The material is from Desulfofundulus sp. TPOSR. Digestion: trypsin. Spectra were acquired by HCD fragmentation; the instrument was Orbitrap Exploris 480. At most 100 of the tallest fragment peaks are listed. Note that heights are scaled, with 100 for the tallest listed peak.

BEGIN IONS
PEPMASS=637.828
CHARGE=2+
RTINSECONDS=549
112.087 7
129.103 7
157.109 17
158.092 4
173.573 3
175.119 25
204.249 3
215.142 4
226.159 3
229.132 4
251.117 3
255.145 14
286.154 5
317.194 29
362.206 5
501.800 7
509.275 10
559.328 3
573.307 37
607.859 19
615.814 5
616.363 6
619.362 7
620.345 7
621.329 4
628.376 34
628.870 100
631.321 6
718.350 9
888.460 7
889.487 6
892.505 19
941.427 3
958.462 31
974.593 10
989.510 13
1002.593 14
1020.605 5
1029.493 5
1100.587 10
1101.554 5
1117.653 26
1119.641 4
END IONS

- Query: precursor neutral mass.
  With 1.00728 as the proton mass, (m/z − 1.00728) × 2 = 1273.641 Da.

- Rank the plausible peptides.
  1. ERTGLSAQDAAR (99%)

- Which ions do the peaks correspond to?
    112.087 R-NH3 immonium
  157.109 y1-H2O
  158.092 y1-NH3
  175.119 y1
  229.132 y2-NH3
  286.154 b2
  317.194 y3
  573.307 y11 2+
  631.321 y6
  718.350 y7
  888.460 y9
  941.427 b9-NH3
  958.462 b9
  989.510 y10
  1029.493 b10

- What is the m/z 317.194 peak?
  The ion y3 accounts for m/z 317.194: the last 3 residues (AAR), charge 1+.

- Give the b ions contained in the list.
  b2, b9 and b10.

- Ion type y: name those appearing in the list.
  y1, y3, y6, y7, y9, y10 and y11.